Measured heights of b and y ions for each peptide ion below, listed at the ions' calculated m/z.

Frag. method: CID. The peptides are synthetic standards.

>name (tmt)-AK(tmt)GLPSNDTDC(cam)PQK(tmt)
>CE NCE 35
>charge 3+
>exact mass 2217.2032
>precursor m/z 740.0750
Product m/z Relative    Ion
-----------------------------------
301.207     90          b1
329.736     20          b2²⁺
358.247     120         b3²⁺
376.276     170         y1
381.212     30          y4²⁺
414.789     360         b4²⁺
463.315     30          b5²⁺
504.334     80          y2
506.831     60          b6²⁺
563.853     120         b7²⁺
601.387     710         y3
603.785     20          y8²⁺
621.366     1000        b8²⁺
647.301     20          y9²⁺
658.465     50          b2
671.890     150         b9²⁺
695.827     160         y10²⁺
715.487     60          b3
729.404     650         b10²⁺
761.418     600         y4
809.419     540         b11²⁺
828.571     320         b4
857.945     20          b12²⁺
876.445     140         y5
921.975     90          b13²⁺
925.624     10          b5
959.509     40          y13²⁺
977.492     270         y6
1012.656    30          b6
1092.519    60          y7
1126.698    20          b7
1206.562    20          y8
1241.725    40          b8
1293.594    10          y9
1342.773    10          b9
1390.647    100         y10
1457.800    40          b10
1617.831    20          b11

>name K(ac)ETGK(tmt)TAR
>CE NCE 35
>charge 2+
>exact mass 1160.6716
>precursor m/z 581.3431
Product m/z Relative    Ion
-----------------------------------
175.119     160         y1
229.616     10          b4²⁺
246.156     50          y2
300.155     130         b2
347.204     60          y3
352.734     20          y4²⁺
381.245     100         y5²⁺
401.203     70          b3
408.245     40          b5²⁺
431.769     1000        y6²⁺
458.225     50          b4
494.287     80          b7²⁺
496.290     80          y7²⁺
704.462     40          y4
761.483     90          y5
815.482     120         b5
862.531     170         y6
916.530     70          b6
987.567     360         b7
991.573     30          y7

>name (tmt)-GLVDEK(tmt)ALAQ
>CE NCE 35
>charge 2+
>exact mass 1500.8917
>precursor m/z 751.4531
Product m/z Relative    Ion
-----------------------------------
287.192     88          b1
400.276     177         b2
499.344     177         b3
502.285     59          y7²⁺
550.839     265         b6²⁺
551.819     235         y8²⁺
586.358     59          b7²⁺
608.361     471         y9²⁺
614.371     1000        b4
642.900     765         b8²⁺
678.419     59          b9²⁺
759.493     118         y5
888.535     676         y6
1003.562    235         y7
1100.672    29          b6
1102.631    147         y8
1215.715    59          y9
1284.793    59          b8

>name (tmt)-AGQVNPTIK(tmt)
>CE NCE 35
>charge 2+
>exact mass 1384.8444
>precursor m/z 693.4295
Product m/z Relative    Ion
-----------------------------------
301.207     210         b1
344.234     20          y4²⁺
358.229     170         b2
376.276     1000        y1
401.255     20          y5²⁺
486.287     860         b3
489.360     320         y2
514.819     30          y7²⁺
543.329     40          y8²⁺
585.356     840         b4
590.407     140         y3
687.460     920         y4
699.399     760         b5
796.451     50          b6
801.503     930         y5
897.499     290         b7
900.572     400         y6
1010.583    510         b8
1028.630    140         y7
1085.652    340         y8